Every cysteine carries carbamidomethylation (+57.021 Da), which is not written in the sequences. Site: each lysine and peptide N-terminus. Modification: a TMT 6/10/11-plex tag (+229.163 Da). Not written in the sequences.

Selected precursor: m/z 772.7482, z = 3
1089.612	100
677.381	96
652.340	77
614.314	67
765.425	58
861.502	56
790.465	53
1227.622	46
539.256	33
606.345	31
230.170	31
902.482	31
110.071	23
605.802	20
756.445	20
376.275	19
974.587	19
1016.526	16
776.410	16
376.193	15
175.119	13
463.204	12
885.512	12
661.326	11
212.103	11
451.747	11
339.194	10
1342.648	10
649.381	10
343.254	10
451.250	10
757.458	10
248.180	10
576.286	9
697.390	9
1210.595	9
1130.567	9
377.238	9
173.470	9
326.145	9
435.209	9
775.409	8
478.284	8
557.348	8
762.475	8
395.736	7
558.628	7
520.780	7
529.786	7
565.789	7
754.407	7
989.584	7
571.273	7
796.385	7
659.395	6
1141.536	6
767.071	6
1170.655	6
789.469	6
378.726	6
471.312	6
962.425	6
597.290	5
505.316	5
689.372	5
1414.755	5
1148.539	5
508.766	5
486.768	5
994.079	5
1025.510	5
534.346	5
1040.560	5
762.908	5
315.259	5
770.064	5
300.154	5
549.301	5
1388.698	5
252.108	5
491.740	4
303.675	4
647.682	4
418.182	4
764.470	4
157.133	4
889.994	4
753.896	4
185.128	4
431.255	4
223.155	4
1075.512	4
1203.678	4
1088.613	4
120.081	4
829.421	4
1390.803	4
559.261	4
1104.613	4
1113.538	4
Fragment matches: 175.12 is y1; 376.19 is y3; 539.26 is y4; 652.34 is y5; 765.43 is y6; 902.48 is y7; 451.75 is y7^2; 1016.53 is y8; 508.77 is y8^2; 1130.57 is y9; 565.79 is y9^2; 1227.62 is y10; 614.31 is y10^2; 1342.65 is y11; 377.24 is b1; 478.28 is b2; 606.35 is b3; 677.38 is b4; 790.47 is b5; 861.50 is b6; 974.59 is b7; 1089.61 is b8; 1414.76 is b11; 776.41 is b12^2; 1113.54 is y9-17; 1210.60 is y10-17; 605.80 is y10-17^2; 762.48 is a5; 767.07 is precursor-17^3; 157.13 is AI-28 internal; 185.13 is AI internal; 212.10 is PN internal; 252.11 is NH internal; 300.15 is ALD internal; 326.15 is PNN internal; 463.20 is PNNH internal; 576.29 is PNNHI internal; 689.37 is PNNHIL internal; 110.07 is imm(H); 120.08 is imm(F); 230.17 is whole tag
Candidate sequences: {"FTQAIALDPNNHILYSNR": 0.99}
Mods: only the fixed ones
Formula: C101[13C]4H163N28[15N]O30
Calculated mass: 2315.2225 Da
Explained intensity: 71%
Neutral mass: 2315.223 Da

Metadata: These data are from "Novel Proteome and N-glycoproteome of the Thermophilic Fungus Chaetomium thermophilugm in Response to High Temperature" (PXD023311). Organism: Thermochaetoides thermophila. Protease: trypsin. Fragmentation: HCD; instrument: Q Exactive Plus.